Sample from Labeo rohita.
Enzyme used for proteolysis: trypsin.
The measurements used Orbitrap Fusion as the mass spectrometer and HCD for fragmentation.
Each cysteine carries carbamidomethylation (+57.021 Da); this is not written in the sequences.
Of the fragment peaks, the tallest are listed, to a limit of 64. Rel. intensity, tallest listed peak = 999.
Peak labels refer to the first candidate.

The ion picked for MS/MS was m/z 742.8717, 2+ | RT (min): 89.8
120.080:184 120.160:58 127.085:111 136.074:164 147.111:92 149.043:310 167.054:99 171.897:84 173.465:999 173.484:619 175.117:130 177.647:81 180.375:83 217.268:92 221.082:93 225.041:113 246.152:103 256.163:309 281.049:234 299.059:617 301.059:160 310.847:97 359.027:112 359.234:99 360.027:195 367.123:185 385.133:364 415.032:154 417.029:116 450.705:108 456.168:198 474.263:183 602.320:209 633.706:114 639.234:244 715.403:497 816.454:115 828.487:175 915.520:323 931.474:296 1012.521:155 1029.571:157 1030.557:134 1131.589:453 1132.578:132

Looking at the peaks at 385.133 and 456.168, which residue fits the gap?
With a residue mass of 71.037, alanine (A) matches the gap of 71.035.

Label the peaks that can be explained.
175.117 is y1, 246.152 is y2, 359.234 is y3, 474.263 is y4, 602.320 is y5, 715.403 is y6, 828.487 is y7, 915.520 is y8, 1029.571 is y9, 385.133 is b4, 456.168 is b5, 1012.521 is y9-NH3, 367.123 is b4-H2O, 639.234 is b7-H2O

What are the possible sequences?
(-17.03)-QDTGANSILQDIAR, confident, 99%

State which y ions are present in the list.
y1, y2, y3, y4, y5, y6, y7, y8 and y9.

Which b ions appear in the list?
b4 and b5.

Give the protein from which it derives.
Elongation factor 1-delta (H4Q32_015220, A0ABQ8LNT9), residues 371 to 384; the same sequence is also encoded elsewhere (other genes: 1).